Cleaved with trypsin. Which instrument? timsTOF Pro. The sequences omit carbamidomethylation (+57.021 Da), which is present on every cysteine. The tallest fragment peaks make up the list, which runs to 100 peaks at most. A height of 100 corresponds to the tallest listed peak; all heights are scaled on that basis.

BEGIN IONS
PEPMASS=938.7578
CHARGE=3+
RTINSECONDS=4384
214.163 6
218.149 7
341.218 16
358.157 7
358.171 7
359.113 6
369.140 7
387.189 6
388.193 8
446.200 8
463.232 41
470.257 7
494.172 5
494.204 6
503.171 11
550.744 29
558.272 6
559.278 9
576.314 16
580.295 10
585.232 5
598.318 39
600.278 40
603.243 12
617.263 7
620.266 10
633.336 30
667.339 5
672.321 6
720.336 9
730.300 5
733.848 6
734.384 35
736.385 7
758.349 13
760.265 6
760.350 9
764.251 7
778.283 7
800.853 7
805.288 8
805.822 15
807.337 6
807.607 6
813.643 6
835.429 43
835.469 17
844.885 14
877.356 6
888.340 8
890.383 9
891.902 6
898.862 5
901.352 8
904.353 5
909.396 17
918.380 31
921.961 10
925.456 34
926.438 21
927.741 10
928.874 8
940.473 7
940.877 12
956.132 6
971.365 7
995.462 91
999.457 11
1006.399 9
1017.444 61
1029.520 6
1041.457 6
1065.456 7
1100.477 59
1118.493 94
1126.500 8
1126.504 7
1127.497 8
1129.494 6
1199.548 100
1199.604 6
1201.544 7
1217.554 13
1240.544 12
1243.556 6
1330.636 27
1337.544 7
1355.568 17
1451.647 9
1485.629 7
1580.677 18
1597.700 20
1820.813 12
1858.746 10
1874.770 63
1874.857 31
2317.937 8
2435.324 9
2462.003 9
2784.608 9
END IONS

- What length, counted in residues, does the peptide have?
  A total of 24 residues.

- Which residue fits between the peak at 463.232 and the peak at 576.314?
  The two peaks differ by 113.082; this matches leucine or isoleucine (L/I), residue mass 113.084.

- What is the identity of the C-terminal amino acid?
  K (lysine).

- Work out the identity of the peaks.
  {"b10-H2O": 1199.548, "b9": 1118.493, "y9": 995.462, "b8": 1017.444, "b9-H2O": 1100.477, "y8": 835.429, "y4": 463.232, "b5": 598.318, "y7": 734.384, "b7": 918.380, "y6": 633.336, "b11": 1330.636, "y14": 1597.700, "y14-NH3": 1580.677, "y12": 1355.568, "y5": 576.314, "b3": 341.218, "b10": 1217.554, "b6": 758.349, "y11": 1240.544, "a7": 890.383, "y10 13C": 1127.497, "y4-NH3": 446.200, "b7-NH3": 901.352, "LED internal": 358.157, "y10": 1126.504, "b4": 470.257, "y2": 218.149, "MCTT internal": 494.172}

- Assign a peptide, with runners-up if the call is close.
  #1 IVQEQCCVTVLEDNMCTTGINMAK - 99%

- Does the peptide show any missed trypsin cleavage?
  No, none.